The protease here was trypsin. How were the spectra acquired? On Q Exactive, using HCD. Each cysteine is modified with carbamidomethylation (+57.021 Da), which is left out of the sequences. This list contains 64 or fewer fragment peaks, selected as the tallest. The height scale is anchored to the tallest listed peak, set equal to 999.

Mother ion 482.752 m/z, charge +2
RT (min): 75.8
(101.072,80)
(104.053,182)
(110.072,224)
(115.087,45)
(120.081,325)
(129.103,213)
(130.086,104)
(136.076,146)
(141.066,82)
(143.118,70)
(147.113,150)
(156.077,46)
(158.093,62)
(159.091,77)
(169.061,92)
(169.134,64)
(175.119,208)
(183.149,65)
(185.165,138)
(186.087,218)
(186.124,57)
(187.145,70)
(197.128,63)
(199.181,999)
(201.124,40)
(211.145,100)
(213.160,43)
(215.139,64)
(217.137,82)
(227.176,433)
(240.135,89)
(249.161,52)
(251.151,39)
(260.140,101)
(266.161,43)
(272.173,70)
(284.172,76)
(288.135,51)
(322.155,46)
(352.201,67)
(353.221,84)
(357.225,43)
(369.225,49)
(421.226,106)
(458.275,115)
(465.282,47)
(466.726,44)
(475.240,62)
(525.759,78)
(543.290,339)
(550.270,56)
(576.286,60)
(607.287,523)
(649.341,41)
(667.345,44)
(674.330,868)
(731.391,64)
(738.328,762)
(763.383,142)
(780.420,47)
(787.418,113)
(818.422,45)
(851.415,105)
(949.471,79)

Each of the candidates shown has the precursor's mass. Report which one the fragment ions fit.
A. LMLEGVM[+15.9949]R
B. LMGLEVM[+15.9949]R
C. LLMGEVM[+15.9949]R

Option: C; peptide: LLMGEVM[+15.9949]R.

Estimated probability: 99%
Fragment annotation: 104.05 -> imm(M), 158.09 -> y1-17, 175.12 -> y1, 199.18 -> a2, 227.18 -> b2, 322.16 -> y2, 357.23 -> y3-64, 421.23 -> y3, 543.29 -> y5-64, 550.27 -> y4, 607.29 -> y5, 674.33 -> y6-64, 738.33 -> y6, 787.42 -> y7-64, 851.42 -> y7